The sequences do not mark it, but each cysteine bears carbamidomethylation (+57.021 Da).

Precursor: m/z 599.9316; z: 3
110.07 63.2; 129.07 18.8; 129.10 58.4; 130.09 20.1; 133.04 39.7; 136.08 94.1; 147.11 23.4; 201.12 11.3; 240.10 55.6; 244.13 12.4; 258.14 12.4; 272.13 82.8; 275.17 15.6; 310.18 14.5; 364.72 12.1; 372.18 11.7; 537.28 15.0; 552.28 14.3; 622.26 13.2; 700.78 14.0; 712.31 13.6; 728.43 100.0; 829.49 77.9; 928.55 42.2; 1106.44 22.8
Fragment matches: 147.11 y1 +K | 310.18 y2 +Y | 552.28 y5 +NGA | 712.31 y6 +C | 1106.44 y9 +CAY | 622.26 y10++ +H | 129.10 y1-H2O | 130.09 y1-NH3 | 240.10 b2-NH3 | 537.28 b5-H2O | 700.78 b12-NH3++ | 129.07 int(GA) | 110.07 Imm-H | 133.04 Imm-C(cam) | 136.08 Imm-Y
Best candidate: QQANIHCAYCNGAYK (prob. 90%)
Mods: only the fixed ones
Theoretical neutral mass: 1796.7723 Da
Explained intensity: 56%
Backbone bonds with an ion: 6 of 14
Measured neutral mass: 1796.773 Da
Residues whose order the peaks leave open: Q1-I5, C7-Y9, N11-A13

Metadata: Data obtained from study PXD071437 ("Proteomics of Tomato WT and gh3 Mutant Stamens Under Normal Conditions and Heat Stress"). Sampled organism(s): Solanum lycopersicum. Conditions of this sample: strain: Micro-Tom; material: stamens from 10 mm floral buds. Enzyme used for proteolysis: trypsin. Mass spectrometer: Q Exactive.